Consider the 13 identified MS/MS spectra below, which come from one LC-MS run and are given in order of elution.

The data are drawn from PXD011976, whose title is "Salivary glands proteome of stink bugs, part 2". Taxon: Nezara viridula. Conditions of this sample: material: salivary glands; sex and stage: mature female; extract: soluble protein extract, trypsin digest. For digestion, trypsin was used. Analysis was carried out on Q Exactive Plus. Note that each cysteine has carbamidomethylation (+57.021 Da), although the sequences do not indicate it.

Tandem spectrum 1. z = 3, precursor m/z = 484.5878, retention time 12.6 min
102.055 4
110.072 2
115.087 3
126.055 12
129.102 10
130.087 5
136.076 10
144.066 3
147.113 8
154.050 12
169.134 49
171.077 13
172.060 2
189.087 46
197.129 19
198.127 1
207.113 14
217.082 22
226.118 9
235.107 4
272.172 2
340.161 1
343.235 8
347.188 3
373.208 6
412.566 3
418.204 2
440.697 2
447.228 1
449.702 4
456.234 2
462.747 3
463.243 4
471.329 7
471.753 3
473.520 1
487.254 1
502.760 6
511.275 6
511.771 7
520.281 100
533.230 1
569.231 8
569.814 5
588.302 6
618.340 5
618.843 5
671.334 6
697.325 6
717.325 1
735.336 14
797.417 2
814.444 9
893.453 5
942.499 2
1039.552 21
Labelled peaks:
102.055,imm(E)
129.102,y(1)-H2O
130.087,y(1)-NH3
147.113,y(1)
169.134,int PV-CO
189.087,a(2)
197.129,int PV
217.082,b(2)
226.118,int PQ
340.161,int PQN
343.235,y(3)
462.747,y(8)-H2O++
463.243,y(8)-NH3++
471.329,y(4)
471.753,y(8)++
511.275,y(9)-H2O++
511.771,y(9)-NH3++
520.281,y(9)++
569.231,int PQNND
569.814,y(10)++
618.340,y(11)++
618.843,y(11)++ M+1
697.325,int PQNNDK
735.336,b(7)-NH3
797.417,y(7)-NH3
814.444,y(7)
942.499,y(8)
1039.552,y(9)
Peptide candidates: {"SEPVPQNNDKPVK": "99%"}

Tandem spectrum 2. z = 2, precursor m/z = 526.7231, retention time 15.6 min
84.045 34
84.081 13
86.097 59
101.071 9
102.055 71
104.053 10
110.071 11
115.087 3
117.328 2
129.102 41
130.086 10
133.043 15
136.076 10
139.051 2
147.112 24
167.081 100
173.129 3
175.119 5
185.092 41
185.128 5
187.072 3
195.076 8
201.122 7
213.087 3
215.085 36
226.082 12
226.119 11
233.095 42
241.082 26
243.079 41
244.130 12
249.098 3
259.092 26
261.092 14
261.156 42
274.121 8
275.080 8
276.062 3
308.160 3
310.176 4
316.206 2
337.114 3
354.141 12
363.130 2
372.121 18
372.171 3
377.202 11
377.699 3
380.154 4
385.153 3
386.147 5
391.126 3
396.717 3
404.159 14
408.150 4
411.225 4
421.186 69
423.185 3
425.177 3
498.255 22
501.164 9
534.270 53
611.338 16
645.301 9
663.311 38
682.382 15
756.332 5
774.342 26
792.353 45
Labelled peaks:
84.045,imm(E-H2O)
84.081,imm(K-NH3)
86.097,imm(L/I)
102.055,a(1)
104.053,imm(M)
129.102,y(1)-H2O
130.086,y(1)-NH3
133.043,imm(C(cam))
147.112,y(1)
233.095,a(2)
241.082,int EE-H2O
243.079,b(2)-H2O
244.130,y(2)-NH3
259.092,int EE
261.092,b(2)
261.156,y(2)
274.121,int LC
275.080,int CN
372.121,b(3)-H2O
404.159,y(3)-NH3
421.186,y(3)
501.164,b(4)-H2O
534.270,y(4)
645.301,y(5)-H2O
663.311,y(5)
774.342,y(6)-H2O
792.353,y(6)
Peptide candidates: {"EMEELCNK": "99%"}

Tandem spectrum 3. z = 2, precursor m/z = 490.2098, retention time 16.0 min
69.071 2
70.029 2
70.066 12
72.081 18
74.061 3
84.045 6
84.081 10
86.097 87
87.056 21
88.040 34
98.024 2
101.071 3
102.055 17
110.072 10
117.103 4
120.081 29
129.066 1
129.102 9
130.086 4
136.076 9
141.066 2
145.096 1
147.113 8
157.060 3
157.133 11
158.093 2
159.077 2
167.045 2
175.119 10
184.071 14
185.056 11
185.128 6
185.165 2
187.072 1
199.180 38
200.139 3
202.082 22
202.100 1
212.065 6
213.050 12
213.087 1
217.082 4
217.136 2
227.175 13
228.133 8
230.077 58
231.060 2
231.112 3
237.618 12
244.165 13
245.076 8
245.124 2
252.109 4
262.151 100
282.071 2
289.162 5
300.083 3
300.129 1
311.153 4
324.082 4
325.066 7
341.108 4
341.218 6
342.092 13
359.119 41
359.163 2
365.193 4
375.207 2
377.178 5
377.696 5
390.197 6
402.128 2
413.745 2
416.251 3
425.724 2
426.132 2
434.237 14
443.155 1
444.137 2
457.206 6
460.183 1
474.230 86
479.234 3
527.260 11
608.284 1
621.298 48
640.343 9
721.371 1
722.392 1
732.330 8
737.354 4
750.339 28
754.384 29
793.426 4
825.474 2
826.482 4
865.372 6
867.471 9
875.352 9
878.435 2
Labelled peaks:
70.066,imm(P)
84.045,imm(E-H2O)
87.056,a(1)
88.040,imm(D)
102.055,imm(E)
120.081,imm(F)
158.093,y(1)-NH3
175.119,y(1)
202.082,a(2)
212.065,b(2)-H2O
213.050,b(2)-NH3
213.087,int PD
217.082,int DE-CO
230.077,b(2)
237.618,y(4)++
245.076,int DE
245.124,y(2)-NH3
262.151,y(2)
311.153,y(5)++
341.108,b(3)-H2O
342.092,b(3)-NH3
359.119,b(3)
359.163,y(3)-H2O
377.178,y(3)
457.206,y(4)-NH3
474.230,y(4)
621.298,y(5)
732.330,y(6)-H2O
750.339,y(6)
865.372,y(7)
Peptide candidates: {"NDEFPDSR": "99%"}

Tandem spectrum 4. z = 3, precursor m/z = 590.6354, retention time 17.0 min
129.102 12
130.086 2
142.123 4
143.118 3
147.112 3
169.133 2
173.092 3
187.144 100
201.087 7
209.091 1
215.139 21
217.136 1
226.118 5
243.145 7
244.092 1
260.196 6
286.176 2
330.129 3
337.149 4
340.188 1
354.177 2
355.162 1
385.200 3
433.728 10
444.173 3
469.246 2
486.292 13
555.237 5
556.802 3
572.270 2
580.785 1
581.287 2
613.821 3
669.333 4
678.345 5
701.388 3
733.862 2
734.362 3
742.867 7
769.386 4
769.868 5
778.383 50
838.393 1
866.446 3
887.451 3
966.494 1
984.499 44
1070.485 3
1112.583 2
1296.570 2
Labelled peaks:
129.102,y(1)-H2O
130.086,y(1)-NH3
147.112,y(1)
173.092,int AE-CO
187.144,a(2)
201.087,int AE
215.139,b(2)
226.118,int QP
243.145,int NK
244.092,int EN
260.196,y(2)
286.176,b(3)
330.129,int AEE
337.149,int QPE-H2O
340.188,int PEL
355.162,int QPE
444.173,int AEEN
486.292,y(4)
556.802,y(10)++
613.821,y(11)++
669.333,y(12)-H2O++
678.345,y(12)++
701.388,y(6)
733.862,y(13)-H2O++
734.362,y(13)-NH3++
742.867,y(13)++
769.868,y(14)-NH3++
778.383,y(14)++
887.451,y(8)
966.494,y(9)-H2O
984.499,y(9)
1112.583,y(10)
Peptide candidates: {"TIAEENKPGESQPELK": "99%"}

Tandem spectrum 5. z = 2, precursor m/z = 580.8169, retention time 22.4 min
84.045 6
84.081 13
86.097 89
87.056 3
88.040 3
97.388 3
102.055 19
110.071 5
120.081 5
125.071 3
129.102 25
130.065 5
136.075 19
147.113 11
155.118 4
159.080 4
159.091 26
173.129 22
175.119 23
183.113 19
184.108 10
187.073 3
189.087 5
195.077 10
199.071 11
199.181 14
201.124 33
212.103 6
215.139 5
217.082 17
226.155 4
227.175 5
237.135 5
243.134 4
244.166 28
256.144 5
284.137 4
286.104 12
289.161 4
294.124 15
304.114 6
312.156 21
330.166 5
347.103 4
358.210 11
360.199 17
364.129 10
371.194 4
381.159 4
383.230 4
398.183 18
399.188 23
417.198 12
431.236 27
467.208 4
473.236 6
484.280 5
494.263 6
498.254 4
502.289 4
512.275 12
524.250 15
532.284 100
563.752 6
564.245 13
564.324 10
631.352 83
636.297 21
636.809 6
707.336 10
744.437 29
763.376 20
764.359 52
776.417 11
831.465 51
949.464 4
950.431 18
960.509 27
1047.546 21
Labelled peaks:
84.045,imm(E-H2O)
86.097,imm(L/I)
87.056,imm(N)
102.055,imm(E)
173.129,a(2)
175.119,y(1)
183.113,b(2)-H2O
189.087,int SE-CO
199.071,int SE-H2O
201.124,b(2)
217.082,int SE
286.104,int SES-H2O
289.161,y(2)
304.114,int SES
312.156,b(3)-H2O
330.166,b(3)
360.199,y(3)
399.188,b(4)-H2O
417.198,b(4)
431.236,y(4)
512.275,b(5)-H2O
532.284,y(5)
631.352,y(6)
744.437,y(7)
831.465,y(8)
960.509,y(9)
1047.546,y(10)
Peptide candidates: {"LSESLVTAANR": "99%"}

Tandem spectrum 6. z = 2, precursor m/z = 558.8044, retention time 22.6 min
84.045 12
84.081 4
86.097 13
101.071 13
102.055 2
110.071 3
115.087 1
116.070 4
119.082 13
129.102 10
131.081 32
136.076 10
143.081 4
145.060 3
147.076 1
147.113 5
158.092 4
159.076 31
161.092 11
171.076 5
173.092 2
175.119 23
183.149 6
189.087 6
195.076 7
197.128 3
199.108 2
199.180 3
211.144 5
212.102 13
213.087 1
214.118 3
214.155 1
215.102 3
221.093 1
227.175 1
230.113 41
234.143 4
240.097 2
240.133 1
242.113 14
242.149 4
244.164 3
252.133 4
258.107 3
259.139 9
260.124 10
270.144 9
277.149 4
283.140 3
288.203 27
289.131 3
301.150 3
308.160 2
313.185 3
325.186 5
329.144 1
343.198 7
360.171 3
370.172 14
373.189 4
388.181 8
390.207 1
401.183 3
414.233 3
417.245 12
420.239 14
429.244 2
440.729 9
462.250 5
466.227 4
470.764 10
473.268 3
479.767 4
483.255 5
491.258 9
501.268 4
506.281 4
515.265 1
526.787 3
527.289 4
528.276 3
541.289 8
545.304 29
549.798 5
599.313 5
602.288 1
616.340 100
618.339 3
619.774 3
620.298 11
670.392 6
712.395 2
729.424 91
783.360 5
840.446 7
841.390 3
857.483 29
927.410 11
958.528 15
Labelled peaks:
84.045,imm(E-H2O)
86.097,imm(L/I)
101.071,imm(Q)
102.055,imm(E)
131.081,a(2)
158.092,y(1)-NH3
159.076,b(2)
173.092,int AT
175.119,y(1)
212.102,int TQ-H2O
214.155,int QL-CO
230.113,int TQ
240.097,int QE-H2O
242.113,b(3)-H2O
242.149,int QL
258.107,int QE
260.124,b(3)
283.140,int ATQ-H2O
288.203,y(2)
301.150,int ATQ
313.185,int QLA
325.186,int TQL-H2O
329.144,int AQE
343.198,int TQL
370.172,b(4)-H2O
388.181,b(4)
414.233,int ATQL
417.245,y(3)
420.239,y(7)-H2O++
429.244,y(7)++
470.764,y(8)-H2O++
473.268,a(5)
479.767,y(8)++
483.255,b(5)-H2O
501.268,b(5)
506.281,y(9)-H2O++
527.289,y(4)-H2O
528.276,y(4)-NH3
545.304,y(4)
549.798,precursor-H2O++
599.313,y(5)-NH3
616.340,y(5)
712.395,y(6)-NH3
729.424,y(6)
857.483,y(7)
958.528,y(8)
Peptide candidates: {"SATQLAQEIR": "99%"}

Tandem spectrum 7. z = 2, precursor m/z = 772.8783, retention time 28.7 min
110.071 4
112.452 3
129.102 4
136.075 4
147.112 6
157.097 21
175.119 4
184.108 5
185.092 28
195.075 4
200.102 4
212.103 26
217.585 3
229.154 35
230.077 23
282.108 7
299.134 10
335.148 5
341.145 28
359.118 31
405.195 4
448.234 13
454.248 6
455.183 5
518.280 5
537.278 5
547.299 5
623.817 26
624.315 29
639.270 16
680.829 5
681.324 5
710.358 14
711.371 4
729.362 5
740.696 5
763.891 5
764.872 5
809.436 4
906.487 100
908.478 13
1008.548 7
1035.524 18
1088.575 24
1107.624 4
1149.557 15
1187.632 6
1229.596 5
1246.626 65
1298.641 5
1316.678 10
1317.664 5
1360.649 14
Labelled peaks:
136.075,imm(Y)
157.097,a(2)
175.119,y(1)
184.108,int PN-CO
185.092,b(2)
212.103,int PN
282.108,b(3)-NH3
299.134,b(3)
335.148,y(2)
341.145,int PNE
448.234,y(3)
547.299,y(4)
623.817,y(10)++
624.315,y(10)++ M+1
639.270,b(6)
680.829,y(11)++
710.358,y(5)
729.362,y(12)++
809.436,y(6)
906.487,y(7)
1035.524,y(8)
1149.557,y(9)
1229.596,y(10)-NH3
1246.626,y(10)
1360.649,y(11)
Peptide candidates: {"SPNPNEPVYVICR": "99%"}

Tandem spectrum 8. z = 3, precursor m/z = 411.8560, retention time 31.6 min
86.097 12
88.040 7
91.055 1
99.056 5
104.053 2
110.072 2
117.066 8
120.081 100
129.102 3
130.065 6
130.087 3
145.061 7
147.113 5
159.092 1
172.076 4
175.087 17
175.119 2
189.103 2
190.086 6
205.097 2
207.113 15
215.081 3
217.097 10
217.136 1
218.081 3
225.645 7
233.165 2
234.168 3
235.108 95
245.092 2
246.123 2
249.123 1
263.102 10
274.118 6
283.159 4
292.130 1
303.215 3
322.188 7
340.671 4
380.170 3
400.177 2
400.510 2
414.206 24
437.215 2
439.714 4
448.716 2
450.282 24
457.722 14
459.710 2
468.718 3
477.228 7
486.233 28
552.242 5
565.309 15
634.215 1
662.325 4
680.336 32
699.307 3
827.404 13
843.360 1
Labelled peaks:
88.040,a(1)
117.066,int GS-CO
120.081,imm(F)
129.102,y(1)-H2O
130.087,y(1)-NH3
145.061,int GS
147.113,y(1)
205.097,int FG
225.645,y(3)++
235.108,a(2)
245.092,b(2)-H2O
263.102,b(2)
283.159,y(4)++
292.130,a(3)
303.215,y(2)
340.671,y(5)++
414.206,y(6)++
448.716,y(7)-H2O++
450.282,y(3)
457.722,y(7)++
477.228,y(8)-H2O++
486.233,y(8)++
565.309,y(4)
662.325,y(5)-H2O
680.336,y(5)
827.404,y(6)
Peptide candidates: {"DFGSFDDFRK": "99%"}

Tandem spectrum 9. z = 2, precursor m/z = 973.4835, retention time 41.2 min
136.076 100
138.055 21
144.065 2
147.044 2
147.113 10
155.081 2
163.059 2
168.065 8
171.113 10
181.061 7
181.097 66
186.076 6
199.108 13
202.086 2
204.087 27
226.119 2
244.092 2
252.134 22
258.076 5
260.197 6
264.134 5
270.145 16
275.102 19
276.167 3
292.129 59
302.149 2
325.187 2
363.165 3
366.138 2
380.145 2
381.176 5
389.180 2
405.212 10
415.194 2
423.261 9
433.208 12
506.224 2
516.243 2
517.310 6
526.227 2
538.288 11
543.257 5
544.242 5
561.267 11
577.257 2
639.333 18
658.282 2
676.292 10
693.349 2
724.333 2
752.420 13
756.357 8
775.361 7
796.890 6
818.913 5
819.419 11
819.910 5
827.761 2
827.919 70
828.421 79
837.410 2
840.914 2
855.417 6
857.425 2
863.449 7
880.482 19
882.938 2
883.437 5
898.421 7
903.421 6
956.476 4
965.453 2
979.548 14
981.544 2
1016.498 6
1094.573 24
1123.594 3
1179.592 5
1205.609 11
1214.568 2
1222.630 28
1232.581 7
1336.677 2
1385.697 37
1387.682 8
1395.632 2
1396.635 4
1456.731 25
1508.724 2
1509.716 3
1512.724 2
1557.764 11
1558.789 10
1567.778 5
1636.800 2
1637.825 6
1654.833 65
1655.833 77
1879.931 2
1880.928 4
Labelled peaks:
136.076,imm(Y)
147.113,y(1)
171.113,int PT-CO
181.097,int PT-H2O
199.108,int PT
226.119,int QP
244.092,int QD
252.134,int PTA-H2O
260.197,y(2)
264.134,a(2)
270.145,int PTA
275.102,b(2)-NH3
292.129,b(2)
363.165,int AYQ
380.145,int TDY
389.180,b(3)
423.261,y(3)
433.208,int PTAY
506.224,int YQDV
538.288,y(4)
543.257,b(5)-H2O
544.242,b(5)-NH3
561.267,b(5)
639.333,y(5)
676.292,int PTAYQD
693.349,y(11)++
724.333,b(6)
752.420,y(6)
818.913,y(14)-H2O++
827.919,y(14)++
828.421,y(14)++ M+1
863.449,y(7)-NH3
880.482,y(7)
882.938,y(15)-H2O++
883.437,y(15)-NH3++
979.548,y(8)
1094.573,y(9)
1205.609,y(10)-NH3
1222.630,y(10)
1385.697,y(11)
1456.731,y(12)
1557.764,y(13)
1654.833,y(14)
1655.833,y(14) M+1
Peptide candidates: {"YQPTAYQDVQLTDYIK": "99%"}

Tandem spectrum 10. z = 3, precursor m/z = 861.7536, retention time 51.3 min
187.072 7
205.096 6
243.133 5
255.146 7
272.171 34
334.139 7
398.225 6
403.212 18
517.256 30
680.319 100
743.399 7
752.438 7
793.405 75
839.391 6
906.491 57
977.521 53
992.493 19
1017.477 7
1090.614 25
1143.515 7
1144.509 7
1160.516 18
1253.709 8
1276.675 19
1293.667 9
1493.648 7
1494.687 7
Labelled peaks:
187.072,int GE
205.096,int FG
243.133,int EL
255.146,y(2)-NH3
272.171,y(2)
334.139,int FGE
403.212,y(3)
517.256,y(4)
680.319,y(5)
793.405,y(6)
839.391,b(15)++
906.491,y(7)
977.521,y(8)
1090.614,y(9)
1160.516,b(10)
1276.675,y(11)
1493.648,b(13)
Peptide candidates: {"LIHTYNNCGSFGELALLYNMPR": "90%"}

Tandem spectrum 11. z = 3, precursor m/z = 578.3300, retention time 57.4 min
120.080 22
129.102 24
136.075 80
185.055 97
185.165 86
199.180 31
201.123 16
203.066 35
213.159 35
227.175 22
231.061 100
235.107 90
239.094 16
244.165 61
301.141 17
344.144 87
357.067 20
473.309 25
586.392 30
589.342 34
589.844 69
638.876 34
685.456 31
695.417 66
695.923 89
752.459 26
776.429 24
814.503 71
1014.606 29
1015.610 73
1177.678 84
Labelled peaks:
129.102,y(1)-H2O
136.075,imm(Y)
185.165,int LV-CO
199.180,int IL-CO
201.123,int TV
203.066,a(2)
213.159,int LV
227.175,int IL
231.061,b(2)
244.165,y(2)
344.144,b(3)
473.309,y(4)
586.392,y(5)
589.342,y(10)++
638.876,y(11)++
685.456,y(6)
695.417,y(12)++
695.923,y(12)++ M+1
814.503,y(7)
1014.606,y(9)
1177.678,y(10)
Peptide candidates: {"DDILVYTVEVLTKPK": "99%"}

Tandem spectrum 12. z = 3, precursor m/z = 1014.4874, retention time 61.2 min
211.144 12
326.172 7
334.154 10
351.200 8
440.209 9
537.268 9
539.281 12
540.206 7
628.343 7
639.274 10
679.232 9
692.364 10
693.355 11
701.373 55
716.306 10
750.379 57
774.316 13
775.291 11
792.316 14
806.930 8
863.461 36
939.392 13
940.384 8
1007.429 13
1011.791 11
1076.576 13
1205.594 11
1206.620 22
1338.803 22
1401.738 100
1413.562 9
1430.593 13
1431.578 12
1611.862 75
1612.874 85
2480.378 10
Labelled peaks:
211.144,int PI
326.172,int PVE
351.200,y(3)
537.268,y(5)
539.281,int PVENV
540.206,int FYDN
679.232,b(6)
692.364,y(14)-H2O++
693.355,y(7)
701.373,y(14)++
750.379,y(8)
774.316,b(7)-H2O
775.291,b(7)-NH3
792.316,b(7)
863.461,y(9)
939.392,b(8)
1076.576,y(11)
1401.738,y(14)
1413.562,b(12)-NH3
1430.593,b(12)
1611.862,y(16)
1612.874,y(16) M+1
Peptide candidates: {"CSNTTDIFYDNVPIPVENVLGGVGEGFK": "90%"}

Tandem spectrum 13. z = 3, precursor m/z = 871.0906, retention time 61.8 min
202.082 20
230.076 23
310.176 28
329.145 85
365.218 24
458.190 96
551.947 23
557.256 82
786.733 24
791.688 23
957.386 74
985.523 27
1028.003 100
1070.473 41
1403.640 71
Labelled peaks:
202.082,a(2)
230.076,b(2)
310.176,y(2)
329.145,b(3)
365.218,int VPPA
458.190,b(4)
557.256,b(5)
957.386,y(7)
1028.003,y(18)++
1070.473,y(8)
1403.640,y(11)
Peptide candidates: {"NDVEVPPAVSSLGYLLEEEEMYK": "90%"}